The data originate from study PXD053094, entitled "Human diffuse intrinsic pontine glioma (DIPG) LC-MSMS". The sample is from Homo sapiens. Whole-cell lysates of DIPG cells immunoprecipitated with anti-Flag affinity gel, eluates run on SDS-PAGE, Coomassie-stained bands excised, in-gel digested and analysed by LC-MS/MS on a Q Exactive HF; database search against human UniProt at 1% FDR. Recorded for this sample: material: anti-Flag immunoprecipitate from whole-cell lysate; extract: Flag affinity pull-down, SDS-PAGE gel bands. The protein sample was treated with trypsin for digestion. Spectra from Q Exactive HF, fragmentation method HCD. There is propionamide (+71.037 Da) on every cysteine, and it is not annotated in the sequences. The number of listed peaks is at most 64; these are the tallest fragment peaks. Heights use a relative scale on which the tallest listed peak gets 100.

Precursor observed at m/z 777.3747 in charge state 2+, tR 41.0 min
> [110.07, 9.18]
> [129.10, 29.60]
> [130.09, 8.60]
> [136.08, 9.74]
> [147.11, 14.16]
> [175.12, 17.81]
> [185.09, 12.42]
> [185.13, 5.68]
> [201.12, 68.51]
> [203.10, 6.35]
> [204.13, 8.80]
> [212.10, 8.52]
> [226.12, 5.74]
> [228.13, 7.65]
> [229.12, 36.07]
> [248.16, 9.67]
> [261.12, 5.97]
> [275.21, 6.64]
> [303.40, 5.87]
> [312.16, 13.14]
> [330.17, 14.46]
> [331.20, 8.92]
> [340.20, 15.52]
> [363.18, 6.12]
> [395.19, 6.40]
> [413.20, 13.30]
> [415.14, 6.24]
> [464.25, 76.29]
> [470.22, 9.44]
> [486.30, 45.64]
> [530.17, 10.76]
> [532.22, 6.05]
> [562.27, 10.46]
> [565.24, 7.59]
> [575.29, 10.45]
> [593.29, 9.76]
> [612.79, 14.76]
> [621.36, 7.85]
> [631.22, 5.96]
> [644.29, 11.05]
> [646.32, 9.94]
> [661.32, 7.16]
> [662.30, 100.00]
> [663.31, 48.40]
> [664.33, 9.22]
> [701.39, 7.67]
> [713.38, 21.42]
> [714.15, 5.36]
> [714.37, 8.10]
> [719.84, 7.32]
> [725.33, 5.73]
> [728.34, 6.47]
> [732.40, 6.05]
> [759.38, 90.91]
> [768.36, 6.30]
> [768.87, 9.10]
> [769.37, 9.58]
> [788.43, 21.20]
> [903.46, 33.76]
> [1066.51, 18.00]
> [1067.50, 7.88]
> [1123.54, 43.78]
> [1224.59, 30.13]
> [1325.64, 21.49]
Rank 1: unknown